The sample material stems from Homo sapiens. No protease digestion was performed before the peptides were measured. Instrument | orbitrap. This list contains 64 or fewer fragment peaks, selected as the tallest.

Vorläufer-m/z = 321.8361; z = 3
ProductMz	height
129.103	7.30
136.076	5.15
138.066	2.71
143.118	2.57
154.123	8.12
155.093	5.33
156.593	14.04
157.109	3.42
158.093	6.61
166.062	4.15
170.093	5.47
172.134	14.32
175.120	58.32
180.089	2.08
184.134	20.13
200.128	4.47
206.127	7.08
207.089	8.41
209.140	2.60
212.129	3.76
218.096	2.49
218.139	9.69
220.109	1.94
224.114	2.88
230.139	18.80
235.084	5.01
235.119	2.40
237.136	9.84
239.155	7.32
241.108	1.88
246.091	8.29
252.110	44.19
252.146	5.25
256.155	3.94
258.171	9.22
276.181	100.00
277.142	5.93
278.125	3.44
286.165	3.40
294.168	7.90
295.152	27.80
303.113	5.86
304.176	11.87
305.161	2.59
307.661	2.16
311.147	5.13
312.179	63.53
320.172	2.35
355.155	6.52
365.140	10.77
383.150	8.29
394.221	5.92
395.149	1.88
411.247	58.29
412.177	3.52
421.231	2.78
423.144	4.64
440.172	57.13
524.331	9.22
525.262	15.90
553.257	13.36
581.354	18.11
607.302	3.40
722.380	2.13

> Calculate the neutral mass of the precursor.
The neutral mass is 962.486 Da, from (m/z − 1.00728) × 3.

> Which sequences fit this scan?
HNMGIVHR
Posterior probability: 0.99

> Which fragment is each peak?
y2++ (156.593), y1-H2O (157.109), y1-NH3 (158.093), y1 (175.120), y3++ (206.127), VH-CO internal (209.140), NM-CO internal (218.096), a2 (224.114), b2-NH3 (235.084), VH internal (237.136), NM internal (246.091), b2 (252.110), y2-H2O (294.168), y2-NH3 (295.152), NMG internal (303.113), y2 (312.179), a3 (355.155), b3-H2O (365.140), b3 (383.150), y3-NH3 (394.221), y3 (411.247), a4 (412.177), b4-NH3 (423.144), b4 (440.172), y4 (524.331), a5 (525.262), b5 (553.257), y5 (581.354)

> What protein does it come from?
Eukaryotic translation initiation factor 2-alpha kinase 1 (EIF2AK1, Q9BQI3), residues 434 to 441.

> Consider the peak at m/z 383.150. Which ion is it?
m/z 383.150 is identified as b3, representing the first 3 residues (HNM), charge 1+.